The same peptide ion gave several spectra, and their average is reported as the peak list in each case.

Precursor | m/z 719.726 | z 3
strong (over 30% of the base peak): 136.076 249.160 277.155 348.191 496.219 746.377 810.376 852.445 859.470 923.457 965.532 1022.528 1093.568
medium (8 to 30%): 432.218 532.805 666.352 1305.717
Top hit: YLAVEYLLVAVLSNLSSM(ox)R (confidence 99%)
Formula: C98H161N23O29S; Monoisotopic mass: 2156.1551 Da; Intensity explained: 95%; Backbone bonds with an ion: 9 of 18; Protein's organism: Escherichia coli; Stretches of unproven order: Y1-L2, V4-L7, S13-L15, S16-R19
Interpreted peaks: 496.219 y(4)+ | 810.376 y(7)+ | 923.457 y(8)+ | 1022.528 y(9)+ | 1093.568 y(10)+ | 1305.717 y(12)+ | 277.155 b(2)+ | 348.191 b(3)+ | 852.445 b(7)+ | 965.532 b(8)+ | 432.218 y(4)-CH4SO+ | 746.377 y(7)-CH4SO+ | 859.470 y(8)-CH4SO+ | 249.160 a(2)+ | 136.076 imm Y

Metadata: Sample origin: Escherichia coli. The fragments were produced by HCD.